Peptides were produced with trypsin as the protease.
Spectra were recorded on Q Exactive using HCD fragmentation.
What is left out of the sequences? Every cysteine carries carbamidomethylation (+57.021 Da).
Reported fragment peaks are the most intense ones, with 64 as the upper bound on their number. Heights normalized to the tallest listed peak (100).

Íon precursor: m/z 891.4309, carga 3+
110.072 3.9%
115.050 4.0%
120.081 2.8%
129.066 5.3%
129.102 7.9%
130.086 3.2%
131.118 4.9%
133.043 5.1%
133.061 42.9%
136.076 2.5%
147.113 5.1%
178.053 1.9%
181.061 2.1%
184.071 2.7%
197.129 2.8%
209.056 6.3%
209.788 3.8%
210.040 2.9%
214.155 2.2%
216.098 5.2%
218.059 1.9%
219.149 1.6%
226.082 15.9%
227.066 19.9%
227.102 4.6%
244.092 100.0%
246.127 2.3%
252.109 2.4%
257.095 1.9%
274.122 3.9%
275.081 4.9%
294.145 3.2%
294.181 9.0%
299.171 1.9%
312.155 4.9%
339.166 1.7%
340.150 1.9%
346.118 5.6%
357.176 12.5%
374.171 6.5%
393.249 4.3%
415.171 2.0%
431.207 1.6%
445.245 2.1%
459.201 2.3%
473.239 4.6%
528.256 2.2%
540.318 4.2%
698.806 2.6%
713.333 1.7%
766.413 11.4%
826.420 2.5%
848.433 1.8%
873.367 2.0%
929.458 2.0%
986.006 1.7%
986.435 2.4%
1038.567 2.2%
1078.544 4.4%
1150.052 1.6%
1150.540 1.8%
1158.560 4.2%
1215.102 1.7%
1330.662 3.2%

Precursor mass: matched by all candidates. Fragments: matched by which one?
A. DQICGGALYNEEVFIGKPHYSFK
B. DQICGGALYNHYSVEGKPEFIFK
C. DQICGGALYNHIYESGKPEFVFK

Answer: C
Matching the b and y ions to the spectrum gives 9 for A, 9 for B and 15 for C.

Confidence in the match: near certain
Peak labels:
110.072 Imm-H
115.050 internal GG
120.081 Imm-F
129.066 internal GA
129.102 y1-H2O
130.086 y1-NH3
133.043 Imm-C(cam)
136.076 Imm-Y
147.113 y1
197.129 y3^2
216.098 a2
218.059 internal CG
226.082 b2-H2O
227.066 b2-NH3
227.102 internal PE
244.092 b2
246.127 internal IC-CO
252.109 internal NH
274.122 internal IC
275.081 internal CGG
294.181 y2
299.171 internal GGAL
339.166 b3-H2O
340.150 b3-NH3
346.118 internal CGGA
357.176 b3
374.171 internal PEF
393.249 y3
415.171 internal YNH
459.201 internal QICG
473.239 internal PEFV
528.256 internal LYNH
540.318 y4
766.413 y6
929.458 y15^2
986.006 y16^2
1038.567 y9
1078.544 y19^2
1150.052 y20-NH3^2
1158.560 y20^2
1215.102 y21^2
1330.662 y11